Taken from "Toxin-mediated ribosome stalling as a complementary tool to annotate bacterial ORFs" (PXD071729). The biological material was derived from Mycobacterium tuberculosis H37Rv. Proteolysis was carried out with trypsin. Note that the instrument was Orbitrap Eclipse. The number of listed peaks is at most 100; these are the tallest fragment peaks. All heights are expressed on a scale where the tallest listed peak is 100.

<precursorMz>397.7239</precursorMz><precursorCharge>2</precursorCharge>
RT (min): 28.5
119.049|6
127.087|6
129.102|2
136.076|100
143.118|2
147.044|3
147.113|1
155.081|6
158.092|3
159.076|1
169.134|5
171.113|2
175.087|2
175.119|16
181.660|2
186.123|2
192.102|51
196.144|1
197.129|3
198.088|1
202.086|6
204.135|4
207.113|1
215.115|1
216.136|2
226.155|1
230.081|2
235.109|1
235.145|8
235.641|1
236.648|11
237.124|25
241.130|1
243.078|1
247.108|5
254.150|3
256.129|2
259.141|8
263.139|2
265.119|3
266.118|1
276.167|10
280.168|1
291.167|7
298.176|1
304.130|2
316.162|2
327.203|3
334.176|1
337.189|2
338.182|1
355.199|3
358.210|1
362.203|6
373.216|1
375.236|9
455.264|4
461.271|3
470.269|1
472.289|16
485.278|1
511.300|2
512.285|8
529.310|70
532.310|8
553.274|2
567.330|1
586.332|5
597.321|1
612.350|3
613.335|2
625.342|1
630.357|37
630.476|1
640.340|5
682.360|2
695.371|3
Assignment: VYAVASGK
Certainty: 99%
Runners-up: none
Modified residues: none
Calculated monoisotopic mass: 793.4334 Da
Precursor error: -0.2 ppm
Organism: Mycobacterium tuberculosis
Residues whose order the peaks leave open: none
Assignments: 129.102 y1-H2O; 136.076 Imm-Y; 147.113 y1; 186.123 y2-H2O; 204.135 y2; 235.145 a2; 263.139 b2; 291.167 y3; 316.162 b3-H2O; 334.176 b3; 362.203 y4; 461.271 y5; 532.310 y6; 695.371 y7